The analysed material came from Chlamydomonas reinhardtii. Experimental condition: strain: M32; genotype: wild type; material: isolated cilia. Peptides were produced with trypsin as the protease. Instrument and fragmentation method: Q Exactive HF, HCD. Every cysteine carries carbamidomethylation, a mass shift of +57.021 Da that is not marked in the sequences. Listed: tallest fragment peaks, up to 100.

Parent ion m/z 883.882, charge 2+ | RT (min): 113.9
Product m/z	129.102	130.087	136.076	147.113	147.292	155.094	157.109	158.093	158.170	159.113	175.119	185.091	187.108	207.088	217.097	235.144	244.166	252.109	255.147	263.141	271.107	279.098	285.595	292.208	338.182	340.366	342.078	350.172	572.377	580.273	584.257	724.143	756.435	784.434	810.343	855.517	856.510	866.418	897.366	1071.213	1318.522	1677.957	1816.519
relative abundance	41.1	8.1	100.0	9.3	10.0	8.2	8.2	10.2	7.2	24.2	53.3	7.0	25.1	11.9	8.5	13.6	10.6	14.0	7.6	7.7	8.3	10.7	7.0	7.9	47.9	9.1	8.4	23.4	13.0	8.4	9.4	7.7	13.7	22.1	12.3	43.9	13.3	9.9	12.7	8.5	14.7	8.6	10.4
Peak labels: Y immonium at 136.076, y1 at 175.119, y2 at 338.182, b2 at 187.108, a2 at 159.113, b3 at 350.172, y10 at 1318.522, internal-VY-CO at 235.144, y6 at 810.343, internal-DY at 279.098, y1-NH3 at 158.093, y1-H2O at 157.109, internal-VY at 263.141, internal-SP at 185.091
Ranked matches:
1. SVYVFNCSPEMDYR, 0.99
Mods: only the fixed ones
Molecular formula: C77H111N19O25S2
Matched intensity: 50%
Order not fixed by the main ion series: S1-V2, F5-S8, P9-D12